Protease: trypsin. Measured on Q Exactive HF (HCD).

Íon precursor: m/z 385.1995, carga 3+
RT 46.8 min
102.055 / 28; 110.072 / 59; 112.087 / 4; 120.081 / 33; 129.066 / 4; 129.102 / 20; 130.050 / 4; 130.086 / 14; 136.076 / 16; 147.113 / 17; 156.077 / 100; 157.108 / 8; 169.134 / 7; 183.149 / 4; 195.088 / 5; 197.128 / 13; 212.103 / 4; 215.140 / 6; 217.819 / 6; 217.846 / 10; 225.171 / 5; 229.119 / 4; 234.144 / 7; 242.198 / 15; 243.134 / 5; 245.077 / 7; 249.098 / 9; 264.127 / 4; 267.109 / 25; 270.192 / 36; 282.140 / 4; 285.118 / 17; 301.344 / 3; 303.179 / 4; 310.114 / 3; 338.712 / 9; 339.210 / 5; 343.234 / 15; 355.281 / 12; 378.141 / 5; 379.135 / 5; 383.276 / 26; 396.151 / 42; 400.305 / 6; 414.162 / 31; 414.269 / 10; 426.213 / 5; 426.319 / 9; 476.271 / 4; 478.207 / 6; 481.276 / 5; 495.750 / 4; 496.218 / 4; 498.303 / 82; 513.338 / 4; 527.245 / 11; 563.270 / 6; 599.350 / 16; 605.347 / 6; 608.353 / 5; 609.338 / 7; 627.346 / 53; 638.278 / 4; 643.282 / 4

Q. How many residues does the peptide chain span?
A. 9 amino acid residues.

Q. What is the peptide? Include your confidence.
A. RILDEIEEH [firm]

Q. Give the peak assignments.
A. 102.055 [imm. E] | 110.072 [imm. H] | 112.087 [imm. R-NH3] | 156.077 [y1] | 215.140 [EI-CO internal] | 229.119 [LD internal] | 242.198 [a2] | 243.134 [EI internal] | 245.077 [DE internal] | 264.127 [y4²⁺] | 267.109 [y2-H2O] | 270.192 [b2] | 285.118 [y2] | 355.281 [a3] | 383.276 [b3] | 396.151 [y3-H2O] | 414.162 [y3] | 481.276 [b4-NH3] | 498.303 [b4] | 527.245 [y4] | 599.350 [a5] | 609.338 [b5-H2O] | 627.346 [b5] | 638.278 [y5-H2O]

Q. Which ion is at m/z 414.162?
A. m/z 414.162 is identified as y3, representing the last 3 residues (EEH), charge 1+.

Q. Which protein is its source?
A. Septin-2 (Septin2, P42208), residues 198 to 206.

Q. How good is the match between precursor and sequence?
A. From the calculated m/z, 385.1998, an error of -0.7 ppm follows.

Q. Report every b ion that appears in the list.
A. b2, b3, b4 and b5.